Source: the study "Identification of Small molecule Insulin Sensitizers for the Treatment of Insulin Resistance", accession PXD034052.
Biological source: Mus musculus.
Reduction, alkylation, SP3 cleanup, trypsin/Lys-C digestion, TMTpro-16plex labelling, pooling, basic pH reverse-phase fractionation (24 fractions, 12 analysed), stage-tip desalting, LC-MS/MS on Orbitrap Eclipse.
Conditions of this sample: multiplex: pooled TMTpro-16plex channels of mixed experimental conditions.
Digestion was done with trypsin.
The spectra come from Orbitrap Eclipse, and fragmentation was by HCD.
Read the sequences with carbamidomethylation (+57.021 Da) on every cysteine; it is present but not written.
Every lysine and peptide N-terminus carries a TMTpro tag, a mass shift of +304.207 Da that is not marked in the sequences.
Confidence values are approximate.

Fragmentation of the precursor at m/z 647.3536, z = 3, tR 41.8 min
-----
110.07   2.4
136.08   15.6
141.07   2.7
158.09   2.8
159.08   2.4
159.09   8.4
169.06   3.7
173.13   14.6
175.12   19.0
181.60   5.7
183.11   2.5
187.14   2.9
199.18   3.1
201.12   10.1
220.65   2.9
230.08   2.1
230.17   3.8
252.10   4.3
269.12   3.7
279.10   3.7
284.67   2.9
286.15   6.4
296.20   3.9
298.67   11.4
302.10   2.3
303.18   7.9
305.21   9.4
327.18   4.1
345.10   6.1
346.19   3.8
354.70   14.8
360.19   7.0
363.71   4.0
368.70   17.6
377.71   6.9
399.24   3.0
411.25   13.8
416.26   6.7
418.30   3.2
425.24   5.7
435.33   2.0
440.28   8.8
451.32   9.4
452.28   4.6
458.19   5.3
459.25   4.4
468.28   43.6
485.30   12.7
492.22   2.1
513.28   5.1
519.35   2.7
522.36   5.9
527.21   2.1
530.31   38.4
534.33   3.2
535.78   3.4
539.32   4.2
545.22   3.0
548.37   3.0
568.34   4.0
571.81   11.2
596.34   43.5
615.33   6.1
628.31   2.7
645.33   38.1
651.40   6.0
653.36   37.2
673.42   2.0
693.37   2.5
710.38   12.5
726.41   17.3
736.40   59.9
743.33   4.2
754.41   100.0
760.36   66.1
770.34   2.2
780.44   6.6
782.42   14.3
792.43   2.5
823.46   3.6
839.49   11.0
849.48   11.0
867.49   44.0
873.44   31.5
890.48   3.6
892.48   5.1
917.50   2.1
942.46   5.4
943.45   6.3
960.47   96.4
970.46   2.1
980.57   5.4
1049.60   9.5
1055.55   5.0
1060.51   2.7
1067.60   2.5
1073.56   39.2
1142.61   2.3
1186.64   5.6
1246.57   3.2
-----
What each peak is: 754.41 = b4, 960.47 = y8, 760.36 = y6, 736.40 = b4-H2O, 867.49 = b5, 468.28 = b1, 596.34 = b2, 1073.56 = y9, 530.31 = y4, 645.33 = y5, 653.36 = b3, 873.44 = y7, 175.12 = y1, 726.41 = a4, 136.08 = Imm-Y, 173.13 = int(LS-CO), 849.48 = b5-H2O, 839.49 = a5, 201.12 = int(LS), 1049.60 = b7-H2O, 305.21 = intact tag, 440.28 = a1, 303.18 = y2, 416.26 = y3, 286.15 = y2-NH3, 943.45 = y8-NH3, 345.10 = int(DDN), 1186.64 = y10, 980.57 = b6, 942.46 = y8-H2O, 458.19 = int(IDDN), 513.28 = y4-NH3, 1055.55 = y9-H2O, 743.33 = y6-NH3, 568.34 = a2, 399.24 = y3-NH3, 158.09 = y1-NH3, 141.07 = int(GT-H2O), 628.31 = y5-NH3, 183.11 = int(LS-H2O), 1067.60 = b7, 159.08 = int(GT), 230.08 = int(DN)
Proposed sequence: YQGTILSIDDNLQR 99%
Mods: only the fixed ones
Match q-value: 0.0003
Protein: Desmoglein-1 (DSG1, Q02413)
Position in protein: 460-473
Species: Homo sapiens